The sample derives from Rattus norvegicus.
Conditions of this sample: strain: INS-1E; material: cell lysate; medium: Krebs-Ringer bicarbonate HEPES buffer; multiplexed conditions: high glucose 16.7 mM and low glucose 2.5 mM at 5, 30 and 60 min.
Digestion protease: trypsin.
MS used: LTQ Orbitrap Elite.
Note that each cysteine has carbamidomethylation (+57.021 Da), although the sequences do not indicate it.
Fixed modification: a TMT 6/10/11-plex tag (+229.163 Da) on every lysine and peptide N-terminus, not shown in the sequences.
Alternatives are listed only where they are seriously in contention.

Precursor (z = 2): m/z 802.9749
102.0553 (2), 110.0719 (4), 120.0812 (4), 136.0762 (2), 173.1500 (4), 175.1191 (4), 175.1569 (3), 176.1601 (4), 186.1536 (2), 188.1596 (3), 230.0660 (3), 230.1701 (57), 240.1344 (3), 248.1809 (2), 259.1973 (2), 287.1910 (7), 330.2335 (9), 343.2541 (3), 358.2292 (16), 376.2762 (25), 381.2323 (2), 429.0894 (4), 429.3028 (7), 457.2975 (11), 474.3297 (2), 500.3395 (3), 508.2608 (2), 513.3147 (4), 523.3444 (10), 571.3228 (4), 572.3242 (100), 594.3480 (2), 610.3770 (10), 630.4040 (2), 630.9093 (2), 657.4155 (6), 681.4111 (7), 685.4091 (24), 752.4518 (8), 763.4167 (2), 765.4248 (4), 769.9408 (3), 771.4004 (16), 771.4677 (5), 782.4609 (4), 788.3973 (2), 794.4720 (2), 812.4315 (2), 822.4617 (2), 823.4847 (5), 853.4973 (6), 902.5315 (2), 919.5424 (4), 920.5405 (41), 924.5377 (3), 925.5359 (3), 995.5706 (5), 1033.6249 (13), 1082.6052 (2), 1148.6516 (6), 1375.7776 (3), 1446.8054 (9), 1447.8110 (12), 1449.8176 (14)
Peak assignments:
b4+	572.3242
whole tag	230.1701
y7+	920.5405
y1+	376.2762
b5+	685.4091
b2+	358.2292
y8+	1033.6249
b3+	457.2975
y2+	523.3444
y3+	610.3770
a2+	330.2335
y5+	752.4518
b1+	287.1910
y4+	681.4111
a3+	429.3028
b7+	853.4973
a5+	657.4155
y9+	1148.6516
y6+	823.4847
b9+	995.5706
immonium F	120.0812
b6+	782.4609
int. PAA	240.1344
b8+ isotope	925.5359
b8+	924.5377
b10+	1082.6052
y7-H2O+	902.5315
a1+	259.1973
Candidate: GAVDIPAAASFK
Match confidence: 0.99
Formula: C68[13C]8H123N15[15N]2O20 | Monoisotopic mass: 1603.9339 Da | Precursor mass error: +0.8 ppm | Explained intensity: 73% | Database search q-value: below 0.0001 | Species: Rattus norvegicus | Precursor neutral mass: 1603.935 Da | Order not shown by the fragments: none